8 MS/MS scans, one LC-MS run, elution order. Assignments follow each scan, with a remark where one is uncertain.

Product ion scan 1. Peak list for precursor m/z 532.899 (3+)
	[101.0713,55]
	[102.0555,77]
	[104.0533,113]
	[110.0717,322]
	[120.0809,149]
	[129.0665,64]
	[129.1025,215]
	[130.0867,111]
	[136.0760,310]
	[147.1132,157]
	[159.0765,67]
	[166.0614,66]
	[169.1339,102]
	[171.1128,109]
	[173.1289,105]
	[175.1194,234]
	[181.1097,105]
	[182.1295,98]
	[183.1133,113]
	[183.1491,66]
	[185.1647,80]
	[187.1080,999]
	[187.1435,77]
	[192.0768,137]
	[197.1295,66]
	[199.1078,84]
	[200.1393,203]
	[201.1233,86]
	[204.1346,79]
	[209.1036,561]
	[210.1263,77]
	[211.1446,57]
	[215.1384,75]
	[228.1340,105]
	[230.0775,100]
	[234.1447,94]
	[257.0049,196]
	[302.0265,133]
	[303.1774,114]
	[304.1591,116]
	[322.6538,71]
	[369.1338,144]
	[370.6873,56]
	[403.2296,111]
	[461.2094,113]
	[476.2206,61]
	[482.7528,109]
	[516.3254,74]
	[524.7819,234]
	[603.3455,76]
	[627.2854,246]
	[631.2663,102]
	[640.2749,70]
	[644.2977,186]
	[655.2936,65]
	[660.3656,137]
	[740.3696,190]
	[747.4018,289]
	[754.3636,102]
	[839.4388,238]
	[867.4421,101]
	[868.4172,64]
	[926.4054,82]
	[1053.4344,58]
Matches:
#1 AHC[+57.0215]LSEVEHDTMPA [medium]
Measured neutral mass: 1595.675 Da
Fragment ions: 102.0555 = immonium E, 104.0533 = immonium M, 110.0717 = immonium H, 181.1097 = a2, 187.1080 = y2, 209.1036 = b2, 369.1338 = b3, 631.2663 = b11-H2O++, 640.2749 = b11++, 926.4054 = b8

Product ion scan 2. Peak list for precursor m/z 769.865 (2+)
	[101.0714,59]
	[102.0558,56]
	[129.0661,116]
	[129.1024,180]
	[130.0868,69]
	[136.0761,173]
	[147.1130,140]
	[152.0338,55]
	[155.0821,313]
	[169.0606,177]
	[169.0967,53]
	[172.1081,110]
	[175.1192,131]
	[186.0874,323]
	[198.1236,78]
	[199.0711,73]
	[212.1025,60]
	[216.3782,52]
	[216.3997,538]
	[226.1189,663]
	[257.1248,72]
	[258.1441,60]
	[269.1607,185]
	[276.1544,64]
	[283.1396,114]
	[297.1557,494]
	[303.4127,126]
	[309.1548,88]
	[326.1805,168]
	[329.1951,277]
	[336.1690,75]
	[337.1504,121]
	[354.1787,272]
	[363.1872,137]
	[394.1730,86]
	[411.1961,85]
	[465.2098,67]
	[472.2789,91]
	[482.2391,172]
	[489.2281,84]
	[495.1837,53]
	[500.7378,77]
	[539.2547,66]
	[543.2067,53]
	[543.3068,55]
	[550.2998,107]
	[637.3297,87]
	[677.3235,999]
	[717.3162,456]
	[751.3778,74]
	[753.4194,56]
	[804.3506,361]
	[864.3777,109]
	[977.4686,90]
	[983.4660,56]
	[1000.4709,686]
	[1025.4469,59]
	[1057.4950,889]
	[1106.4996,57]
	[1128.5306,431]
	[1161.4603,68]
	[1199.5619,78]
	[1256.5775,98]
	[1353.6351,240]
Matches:
#1 GQPGAAGPVSPMC[+57.0215]PGR [high]
Elemental formula: C63H103N21O20S2
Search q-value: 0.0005
Measured neutral mass: 1537.715 Da
Fragment ions: 101.0714 = immonium Q, 129.0661 = int(GA), 155.0821 = int(PG), 169.0606 = b2-NH3, 175.1192 = y1, 186.0874 = b2, 198.1236 = int(QP-CO), 226.1189 = int(QP), 257.1248 = int(GAAG), 283.1396 = b3, 297.1557 = int(PGAA), 329.1951 = y3, 354.1787 = int(QPGA), 394.1730 = b5-NH3, 411.1961 = b5, 465.2098 = b6-NH3, 482.2391 = b6, 489.2281 = y4, 500.7378 = y9++, 539.2547 = b7, 543.2067 = int(PMC[+57.0215]PG), 677.3235 = y14++, 717.3162 = y6, 804.3506 = y7, 1000.4709 = y9, 1057.4950 = y10, 1128.5306 = y11, 1199.5619 = y12, 1256.5775 = y13, 1353.6351 = y14

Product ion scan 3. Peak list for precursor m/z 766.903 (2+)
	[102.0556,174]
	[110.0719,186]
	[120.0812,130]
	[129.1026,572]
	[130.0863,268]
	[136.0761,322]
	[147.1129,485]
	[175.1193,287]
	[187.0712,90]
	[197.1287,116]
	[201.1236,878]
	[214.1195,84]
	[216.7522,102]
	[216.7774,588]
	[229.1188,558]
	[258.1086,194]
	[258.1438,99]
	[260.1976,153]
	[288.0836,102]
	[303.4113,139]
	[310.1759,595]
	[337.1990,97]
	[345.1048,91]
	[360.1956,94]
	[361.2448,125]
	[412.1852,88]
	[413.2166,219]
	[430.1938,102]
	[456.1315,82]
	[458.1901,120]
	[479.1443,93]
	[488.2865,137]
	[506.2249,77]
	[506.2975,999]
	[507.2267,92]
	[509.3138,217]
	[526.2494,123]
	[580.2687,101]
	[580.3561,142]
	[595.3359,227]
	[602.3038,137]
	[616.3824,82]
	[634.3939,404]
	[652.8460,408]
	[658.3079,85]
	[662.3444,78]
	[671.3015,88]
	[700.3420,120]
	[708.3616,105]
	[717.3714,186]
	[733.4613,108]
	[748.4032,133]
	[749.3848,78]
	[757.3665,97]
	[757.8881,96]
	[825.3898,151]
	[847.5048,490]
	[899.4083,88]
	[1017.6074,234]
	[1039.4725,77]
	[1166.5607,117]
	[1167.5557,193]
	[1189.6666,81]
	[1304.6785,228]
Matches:
#1 VEN[+0.9840]GDGINVKPVYK [fairly high]
#2 VEN[+0.9840]GDGLNVKPVYK [very low]
Elemental formula: C68H109N17O23
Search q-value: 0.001
Measured neutral mass: 1531.791 Da
Fragment ions for the first candidate: 102.0556 = immonium E, 129.1026 = y1-H2O, 130.0863 = y1-NH3, 136.0761 = immonium Y, 147.1129 = y1, 197.1287 = int(PV), 201.1236 = a2, 214.1195 = int(NV), 229.1188 = b2, 288.0836 = int(N[+0.9840]GD), 310.1759 = y2, 345.1048 = int(N[+0.9840]GDG), 488.2865 = y4-H2O, 506.2975 = y4, 509.3138 = y9++, 595.3359 = y11++, 634.3939 = y5, 652.8460 = y12++, 708.3616 = y13-H2O++, 717.3714 = y13++, 733.4613 = y6, 757.8881 = parent-H2O++, 847.5048 = y7, 899.4083 = b9, 1017.6074 = y9, 1189.6666 = y11, 1304.6785 = y12

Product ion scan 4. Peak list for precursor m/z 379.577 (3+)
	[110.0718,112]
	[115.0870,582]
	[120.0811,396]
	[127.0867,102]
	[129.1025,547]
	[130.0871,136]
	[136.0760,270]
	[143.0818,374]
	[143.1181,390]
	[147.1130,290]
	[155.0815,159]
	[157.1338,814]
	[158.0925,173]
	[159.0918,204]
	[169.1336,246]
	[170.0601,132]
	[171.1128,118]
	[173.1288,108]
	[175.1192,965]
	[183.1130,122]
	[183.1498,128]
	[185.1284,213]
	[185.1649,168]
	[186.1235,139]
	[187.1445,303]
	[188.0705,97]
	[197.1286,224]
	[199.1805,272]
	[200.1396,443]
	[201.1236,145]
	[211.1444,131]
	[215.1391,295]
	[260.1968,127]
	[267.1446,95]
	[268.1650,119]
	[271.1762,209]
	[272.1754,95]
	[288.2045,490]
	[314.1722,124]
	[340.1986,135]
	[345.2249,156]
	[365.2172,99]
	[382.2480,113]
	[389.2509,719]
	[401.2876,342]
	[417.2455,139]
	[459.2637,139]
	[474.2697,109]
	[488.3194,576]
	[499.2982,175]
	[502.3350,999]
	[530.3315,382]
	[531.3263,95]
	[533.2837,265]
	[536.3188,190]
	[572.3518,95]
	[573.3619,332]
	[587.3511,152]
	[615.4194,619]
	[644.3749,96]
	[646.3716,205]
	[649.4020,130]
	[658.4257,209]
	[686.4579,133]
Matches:
#1 GKPVPGLVTLR [high]
Elemental formula: C52H93N15O13
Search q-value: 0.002
Measured neutral mass: 1135.709 Da
Fragment ions: 158.0925 = y1-NH3, 175.1192 = y1, 183.1130 = b4-NH3++, 186.1235 = b2, 268.1650 = int(PGL), 271.1762 = y2-NH3, 288.2045 = y2, 365.2172 = b4-NH3, 382.2480 = b4, 389.2509 = y3, 488.3194 = y4, 536.3188 = b6, 649.4020 = b7, 658.4257 = y6

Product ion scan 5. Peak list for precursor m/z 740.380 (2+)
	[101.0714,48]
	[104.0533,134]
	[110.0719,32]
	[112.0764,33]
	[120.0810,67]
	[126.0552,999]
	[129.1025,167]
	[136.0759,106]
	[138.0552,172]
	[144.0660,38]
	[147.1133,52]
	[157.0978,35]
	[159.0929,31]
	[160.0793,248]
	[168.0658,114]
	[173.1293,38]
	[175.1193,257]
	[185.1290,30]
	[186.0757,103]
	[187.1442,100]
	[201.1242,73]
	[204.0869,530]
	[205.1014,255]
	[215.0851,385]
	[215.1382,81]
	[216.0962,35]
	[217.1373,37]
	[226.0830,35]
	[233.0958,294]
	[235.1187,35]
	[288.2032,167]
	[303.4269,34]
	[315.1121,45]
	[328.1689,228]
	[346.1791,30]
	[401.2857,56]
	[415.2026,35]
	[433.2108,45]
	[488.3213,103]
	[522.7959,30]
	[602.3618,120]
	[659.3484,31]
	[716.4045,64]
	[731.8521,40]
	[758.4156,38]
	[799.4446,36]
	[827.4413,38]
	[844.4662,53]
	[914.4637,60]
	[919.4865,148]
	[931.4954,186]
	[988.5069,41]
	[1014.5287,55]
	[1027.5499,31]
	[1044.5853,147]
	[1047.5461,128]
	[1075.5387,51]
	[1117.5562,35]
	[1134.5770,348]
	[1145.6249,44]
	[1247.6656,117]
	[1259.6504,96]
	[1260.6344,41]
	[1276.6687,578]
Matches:
#1 MTLSQN[+203.0794]NSILR [fairly high]
Elemental formula: C60H106N18O23S
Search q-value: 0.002
Measured neutral mass: 1478.745 Da
Fragment ions: 101.0714 = immonium Q, 104.0533 = immonium M, 175.1193 = y1, 205.1014 = a2, 215.0851 = b2-H2O, 233.0958 = b2, 288.2032 = y2, 328.1689 = b3-H2O, 346.1791 = b3, 401.2857 = y3, 415.2026 = b4-H2O, 433.2108 = b4, 488.3213 = y4, 602.3618 = y5, 919.4865 = y6, 1047.5461 = y7, 1117.5562 = y8-NH3, 1134.5770 = y8, 1247.6656 = y9

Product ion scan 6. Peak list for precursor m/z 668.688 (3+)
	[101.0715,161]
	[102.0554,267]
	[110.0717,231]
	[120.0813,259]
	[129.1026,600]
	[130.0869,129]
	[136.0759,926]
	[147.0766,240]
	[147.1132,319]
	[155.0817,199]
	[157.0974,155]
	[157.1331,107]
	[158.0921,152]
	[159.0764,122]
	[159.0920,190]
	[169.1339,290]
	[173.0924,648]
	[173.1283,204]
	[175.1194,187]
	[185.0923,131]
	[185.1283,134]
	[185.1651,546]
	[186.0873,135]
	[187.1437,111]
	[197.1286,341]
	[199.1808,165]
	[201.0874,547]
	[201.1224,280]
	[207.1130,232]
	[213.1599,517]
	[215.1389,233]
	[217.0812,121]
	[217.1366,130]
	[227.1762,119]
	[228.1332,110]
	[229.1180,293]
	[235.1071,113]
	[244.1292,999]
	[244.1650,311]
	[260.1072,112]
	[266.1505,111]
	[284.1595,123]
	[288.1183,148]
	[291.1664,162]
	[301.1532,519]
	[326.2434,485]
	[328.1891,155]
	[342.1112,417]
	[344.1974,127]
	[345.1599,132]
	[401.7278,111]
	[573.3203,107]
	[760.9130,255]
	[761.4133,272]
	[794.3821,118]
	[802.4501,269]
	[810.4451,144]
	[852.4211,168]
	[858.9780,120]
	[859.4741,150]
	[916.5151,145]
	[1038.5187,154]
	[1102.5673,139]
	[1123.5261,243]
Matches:
#1 AESPVFVQTDKPIYKPGQ [fairly high]
Elemental formula: C92H142N22O28
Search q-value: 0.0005
Measured neutral mass: 2003.042 Da
Fragment ions: 101.0715 = immonium Q, 102.0554 = immonium E, 120.0813 = immonium F, 136.0759 = immonium Y, 147.0766 = y1, 173.0924 = a2, 186.0873 = y2-H2O, 201.0874 = b2, 266.1505 = int(SPV-H2O), 284.1595 = int(SPV), 288.1183 = b3, 301.1532 = y3, 344.1974 = int(PVF), 401.7278 = y7++, 760.9130 = y13++, 761.4133 = y13++ M+1, 802.4501 = y7, 810.4451 = y14++, 858.9780 = y15++, 859.4741 = y15++ M+1

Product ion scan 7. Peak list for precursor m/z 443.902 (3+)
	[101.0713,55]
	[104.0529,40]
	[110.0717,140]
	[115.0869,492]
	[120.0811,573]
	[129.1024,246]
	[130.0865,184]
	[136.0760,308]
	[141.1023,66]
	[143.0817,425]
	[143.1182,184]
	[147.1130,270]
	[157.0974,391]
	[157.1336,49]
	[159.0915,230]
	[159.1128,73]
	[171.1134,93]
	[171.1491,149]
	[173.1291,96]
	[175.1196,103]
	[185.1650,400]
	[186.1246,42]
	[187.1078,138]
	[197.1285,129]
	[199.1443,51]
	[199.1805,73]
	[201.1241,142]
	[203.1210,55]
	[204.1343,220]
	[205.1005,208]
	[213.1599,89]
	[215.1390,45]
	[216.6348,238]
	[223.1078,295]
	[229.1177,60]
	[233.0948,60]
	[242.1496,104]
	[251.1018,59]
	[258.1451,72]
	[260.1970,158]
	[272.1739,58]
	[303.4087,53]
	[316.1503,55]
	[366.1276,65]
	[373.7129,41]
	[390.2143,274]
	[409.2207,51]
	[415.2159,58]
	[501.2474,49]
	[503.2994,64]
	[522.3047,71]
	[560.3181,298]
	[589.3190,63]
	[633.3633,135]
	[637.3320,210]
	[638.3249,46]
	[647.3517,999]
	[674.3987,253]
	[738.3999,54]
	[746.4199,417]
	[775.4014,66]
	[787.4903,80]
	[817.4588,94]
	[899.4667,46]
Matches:
#1 TMVVEHPEFLK [fairly high]
Elemental formula: C61H96N14O17S
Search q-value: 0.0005
Measured neutral mass: 1328.684 Da
Fragment ions: 104.0529 = immonium M, 110.0717 = immonium H, 120.0811 = immonium F, 129.1024 = y1-H2O, 130.0865 = y1-NH3, 147.1130 = y1, 204.1343 = y3++, 205.1005 = a2, 233.0948 = b2, 260.1970 = y2, 633.3633 = y5, 899.4667 = y7

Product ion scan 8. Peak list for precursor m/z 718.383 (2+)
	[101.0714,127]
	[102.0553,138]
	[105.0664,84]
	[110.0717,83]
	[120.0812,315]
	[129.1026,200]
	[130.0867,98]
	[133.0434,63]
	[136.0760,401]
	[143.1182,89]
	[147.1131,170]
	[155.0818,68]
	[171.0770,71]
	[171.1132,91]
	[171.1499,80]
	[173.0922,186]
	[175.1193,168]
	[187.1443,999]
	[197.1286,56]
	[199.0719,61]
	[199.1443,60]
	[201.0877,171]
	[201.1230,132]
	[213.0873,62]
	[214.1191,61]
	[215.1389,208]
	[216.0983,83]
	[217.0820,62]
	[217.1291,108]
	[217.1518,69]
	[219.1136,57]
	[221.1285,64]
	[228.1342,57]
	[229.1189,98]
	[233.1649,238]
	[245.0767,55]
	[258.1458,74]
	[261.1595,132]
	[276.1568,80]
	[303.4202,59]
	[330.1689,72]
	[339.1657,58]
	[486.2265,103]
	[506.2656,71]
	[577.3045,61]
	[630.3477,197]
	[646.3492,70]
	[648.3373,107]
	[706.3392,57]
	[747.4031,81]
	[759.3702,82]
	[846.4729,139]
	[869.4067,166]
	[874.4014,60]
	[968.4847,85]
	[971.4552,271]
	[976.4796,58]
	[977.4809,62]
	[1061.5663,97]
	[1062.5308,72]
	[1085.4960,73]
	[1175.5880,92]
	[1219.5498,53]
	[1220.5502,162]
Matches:
#1 LFNSQSLQLTER [medium]
Measured neutral mass: 1434.751 Da
Fragment ions: 101.0714 = immonium Q, 102.0553 = immonium E, 120.0812 = immonium F, 175.1193 = y1, 233.1649 = a2, 261.1595 = b2, 646.3492 = y5, 846.4729 = y7, 1061.5663 = y9, 1175.5880 = y10

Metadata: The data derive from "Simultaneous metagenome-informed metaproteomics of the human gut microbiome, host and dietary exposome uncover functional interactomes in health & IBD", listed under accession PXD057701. Organisms in this study: Homo sapiens and Mus musculus. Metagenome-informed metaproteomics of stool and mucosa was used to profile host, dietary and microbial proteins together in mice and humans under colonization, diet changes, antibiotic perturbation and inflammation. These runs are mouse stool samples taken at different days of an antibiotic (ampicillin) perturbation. Stool lysed in 5% SDS, S-trap tryptic digestion, Oasis HLB cleanup; nanoUPLC HSS T3 C18, 155 min gradient; Q Exactive HF-X data-dependent Top10 label-free acquisition. For digestion, trypsin was used. Ions fragmented via HCD.